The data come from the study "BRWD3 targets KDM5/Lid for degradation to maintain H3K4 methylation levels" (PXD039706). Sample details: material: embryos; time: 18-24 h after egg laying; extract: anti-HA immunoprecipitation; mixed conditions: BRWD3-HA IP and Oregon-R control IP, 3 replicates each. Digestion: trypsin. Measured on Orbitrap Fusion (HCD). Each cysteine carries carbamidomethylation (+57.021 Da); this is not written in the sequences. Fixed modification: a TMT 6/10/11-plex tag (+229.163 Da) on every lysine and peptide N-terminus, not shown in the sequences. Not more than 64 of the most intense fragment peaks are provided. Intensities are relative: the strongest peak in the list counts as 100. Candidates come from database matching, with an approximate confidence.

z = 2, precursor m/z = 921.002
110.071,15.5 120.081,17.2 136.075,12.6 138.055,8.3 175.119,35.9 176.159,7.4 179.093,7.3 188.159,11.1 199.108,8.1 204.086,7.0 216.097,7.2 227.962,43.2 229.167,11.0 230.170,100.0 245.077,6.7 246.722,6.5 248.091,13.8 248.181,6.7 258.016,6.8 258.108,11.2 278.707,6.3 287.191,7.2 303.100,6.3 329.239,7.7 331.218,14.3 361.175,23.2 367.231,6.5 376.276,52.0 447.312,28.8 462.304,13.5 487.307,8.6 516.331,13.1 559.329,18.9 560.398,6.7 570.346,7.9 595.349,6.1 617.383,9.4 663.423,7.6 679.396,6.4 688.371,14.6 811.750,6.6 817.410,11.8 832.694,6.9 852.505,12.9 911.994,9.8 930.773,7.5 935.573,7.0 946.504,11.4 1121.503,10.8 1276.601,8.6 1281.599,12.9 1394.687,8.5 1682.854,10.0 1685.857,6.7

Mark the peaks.
y1 +K = 376.276; y2 +A = 447.312; y3 +I = 560.398; y5 +YE = 852.505; b1 +T = 331.218; b3 +LD = 559.329; b4 +E = 688.371; b5 +E = 817.410; b9 = 1281.599; b10 +I = 1394.687; precursor-18(2+) = 911.994; immonium Y = 136.075; intact tag = 230.170

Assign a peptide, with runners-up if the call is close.
TLDEEATYEIAK
Probability: 99%

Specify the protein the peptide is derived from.
DNA ligase 1 (DNAlig1, Q9W1H4), residues 553 to 564.

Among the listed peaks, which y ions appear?
y1, y2, y3 and y5.